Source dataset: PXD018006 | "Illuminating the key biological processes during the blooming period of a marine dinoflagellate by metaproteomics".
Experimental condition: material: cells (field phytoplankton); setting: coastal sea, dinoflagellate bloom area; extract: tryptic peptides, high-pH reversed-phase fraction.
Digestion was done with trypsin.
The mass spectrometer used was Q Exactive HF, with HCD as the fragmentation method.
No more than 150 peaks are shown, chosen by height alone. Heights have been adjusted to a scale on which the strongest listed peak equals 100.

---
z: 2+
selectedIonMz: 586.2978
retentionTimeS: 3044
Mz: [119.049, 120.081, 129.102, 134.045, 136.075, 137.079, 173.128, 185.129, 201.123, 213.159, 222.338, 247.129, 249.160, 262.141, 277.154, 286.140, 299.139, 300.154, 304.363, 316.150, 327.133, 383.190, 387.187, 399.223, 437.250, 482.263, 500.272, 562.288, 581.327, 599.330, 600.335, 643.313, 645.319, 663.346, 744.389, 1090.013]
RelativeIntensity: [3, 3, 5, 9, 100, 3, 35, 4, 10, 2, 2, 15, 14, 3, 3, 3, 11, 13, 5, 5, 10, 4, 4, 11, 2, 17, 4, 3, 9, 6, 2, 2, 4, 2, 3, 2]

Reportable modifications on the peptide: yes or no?
No.

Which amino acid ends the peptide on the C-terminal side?
Aspartate, written D.

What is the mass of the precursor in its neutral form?
1170.581 Da, the result of (m/z minus 1.00728) times 2.

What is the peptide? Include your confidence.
{"TVDALVYYID": "99%"}

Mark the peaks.
ion	m/z
y1	134.045
immonium Y	136.075
immonium Y isotope	137.079
a2	173.128
internal-AL	185.129
b2	201.123
internal-LV	213.159
y2	247.129
internal-YI-28	249.160
internal-YI	277.154
internal-VDA	286.140
internal-YY-28	299.139
internal-DAL	300.154
b3	316.150
internal-YY	327.133
b4	387.187
internal-VDAL	399.223
b5-18	482.263
b5	500.272
b6-18	581.327
b7-18	744.389

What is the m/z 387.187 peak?
The signal at m/z 387.187 corresponds to b4, namely the first 4 residues (TVDA), charge 1+.

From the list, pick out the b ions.
b2, b3, b4 and b5.

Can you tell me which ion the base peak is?
It is immonium Y at m/z 136.075: the immonium ion of tyrosine.

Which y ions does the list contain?
y1 and y2.